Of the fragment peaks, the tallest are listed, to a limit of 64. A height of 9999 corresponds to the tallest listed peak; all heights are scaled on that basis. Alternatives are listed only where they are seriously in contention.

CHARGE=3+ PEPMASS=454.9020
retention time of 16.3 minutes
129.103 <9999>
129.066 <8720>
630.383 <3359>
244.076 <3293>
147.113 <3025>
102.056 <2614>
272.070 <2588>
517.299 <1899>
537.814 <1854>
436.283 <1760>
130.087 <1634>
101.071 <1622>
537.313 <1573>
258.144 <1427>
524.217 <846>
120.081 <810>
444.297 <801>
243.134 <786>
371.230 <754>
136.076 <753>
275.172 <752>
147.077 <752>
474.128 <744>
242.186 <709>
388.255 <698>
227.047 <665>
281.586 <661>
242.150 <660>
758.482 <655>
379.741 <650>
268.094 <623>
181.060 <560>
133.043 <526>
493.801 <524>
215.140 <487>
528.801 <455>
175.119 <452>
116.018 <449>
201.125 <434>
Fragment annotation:
y(1) +K	147.11
y(2) +Q	275.17
y(3) +L	388.26
y(4) +E	517.30
y(5) +I	630.38
y(6) +K	758.48
y(6)^2	379.74
y(7)^2 +L	436.28
y(8)^2 +D	493.80
y(9)^2 +S	537.31
y(1)-18	129.10
y(1)-17	130.09
y(2)-17	258.14
y(3)-17	371.23
y(9)-17^2	528.80
b(2)-18	272.07
b(4)-18	474.13
a(1)	102.06
internal IE-28	215.14
internal LQ	242.15
internal LK	242.19
internal IE	243.13
Q immonium	101.07
C(cam) immonium	133.04
y(9)^2 isotope	537.81
Proposed peptide: EC(cam)SDLKIELQK
Confidence in the match: confident
Modifications: carbamidomethylation on C2 | Formula: C57H99N15O21S | Precursor error: -1.4 ppm | Intensity explained: 68% | Backbone bonds with an ion: 9 of 10 | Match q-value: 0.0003 | Protein: 5-azacytidine-induced protein 2 (AZI2, Q9H6S1) | Residues: 182-192 | Species: Homo sapiens | Neutral mass: 1361.684 Da | Order not shown by the fragments: E1-C2

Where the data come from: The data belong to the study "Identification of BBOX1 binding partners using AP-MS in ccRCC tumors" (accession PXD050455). Species sampled: Homo sapiens. Conditions of this sample: material: cell-derived xenograft tumor; extract: HA-agarose immunoprecipitate, tryptic digest. The proteins had been digested by trypsin. Tandem mass spectra were obtained on Q Exactive HF by means of HCD fragmentation.